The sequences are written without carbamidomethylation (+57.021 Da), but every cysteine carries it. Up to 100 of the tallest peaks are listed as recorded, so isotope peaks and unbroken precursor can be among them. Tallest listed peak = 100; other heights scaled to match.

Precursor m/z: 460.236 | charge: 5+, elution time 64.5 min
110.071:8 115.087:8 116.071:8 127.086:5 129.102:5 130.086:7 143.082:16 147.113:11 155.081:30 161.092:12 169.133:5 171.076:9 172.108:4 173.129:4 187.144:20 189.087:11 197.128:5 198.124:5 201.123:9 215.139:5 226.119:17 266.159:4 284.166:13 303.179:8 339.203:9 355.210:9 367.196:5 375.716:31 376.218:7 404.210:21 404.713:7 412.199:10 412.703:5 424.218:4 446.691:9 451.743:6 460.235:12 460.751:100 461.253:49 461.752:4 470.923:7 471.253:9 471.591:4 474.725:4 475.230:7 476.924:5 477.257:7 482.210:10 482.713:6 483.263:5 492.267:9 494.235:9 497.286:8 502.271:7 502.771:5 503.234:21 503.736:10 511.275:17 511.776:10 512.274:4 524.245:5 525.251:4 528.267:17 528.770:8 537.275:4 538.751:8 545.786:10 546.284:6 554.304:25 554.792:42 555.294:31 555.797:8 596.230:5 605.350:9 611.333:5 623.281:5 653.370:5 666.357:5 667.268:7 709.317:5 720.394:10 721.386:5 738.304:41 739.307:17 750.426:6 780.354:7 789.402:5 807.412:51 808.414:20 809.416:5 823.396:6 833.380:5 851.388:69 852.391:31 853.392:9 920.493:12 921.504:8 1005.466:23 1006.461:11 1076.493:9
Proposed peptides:
#1 AADHVEDLPGALSTLSDLHAHK 99%
Calculated mass: 2296.1448 Da
Backbone bonds with an ion: 18 of 21
Residues the ladder does not order: D3-V5
Peak annotations:
m/z 147.11: y1
m/z 284.17: y2
m/z 355.21: y3
m/z 492.27: y4
m/z 605.35: y5
m/z 303.18: y5(2+)
m/z 807.41: y7
m/z 404.21: y7(2+)
m/z 920.49: y8
m/z 511.28: y9(2+)
m/z 554.79: y10(2+)
m/z 611.33: y11(2+)
m/z 143.08: b2
m/z 494.24: b5
m/z 623.28: b6
m/z 738.30: b7
m/z 851.39: b8
m/z 474.73: b9(2+)
m/z 1005.47: b10
m/z 503.23: b10(2+)
m/z 1076.49: b11
m/z 538.75: b11(2+)
m/z 789.40: b16(2+)
m/z 129.10: y1-18
m/z 130.09: y1-17
m/z 266.16: y2-18
m/z 451.74: y8-18(2+)
m/z 502.27: y9-18(2+)
m/z 545.79: y10-18(2+)
m/z 666.36: y13-18(2+)
m/z 833.38: b8-18
m/z 115.09: a2
m/z 823.40: a8
m/z 460.24: precursor(5+)
m/z 127.09: PG-28 internal
m/z 155.08: PG internal
m/z 161.09: ST-28 internal
m/z 171.08: ST-18 internal
m/z 173.13: LS-28 internal
m/z 187.14: TL-28 internal
m/z 189.09: ST internal
m/z 197.13: TL-18 internal
m/z 201.12: LS internal
m/z 215.14: TL internal
m/z 226.12: PGA internal
m/z 339.20: LPGA internal
m/z 110.07: imm H
m/z 404.71: y7(2+) M+1
m/z 502.77: y9-18(2+) M+1
m/z 503.74: b10(2+) M+1
m/z 511.78: y9(2+) M+1
m/z 512.27: y9(2+) M+2
m/z 546.28: y10-18(2+) M+1
m/z 555.29: y10(2+) M+1
m/z 555.80: y10(2+) M+2
m/z 739.31: b7 M+1
m/z 808.41: y7 M+1
m/z 809.42: y7 M+2
m/z 852.39: b8 M+1
m/z 853.39: b8 M+2
m/z 921.50: y8 M+1

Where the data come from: The origin of the sample is Rattus norvegicus. Sample details: material: decellularized polycaprolactone fiber reinforced biotube. Digested with trypsin. Acquisition: HCD on Orbitrap Fusion.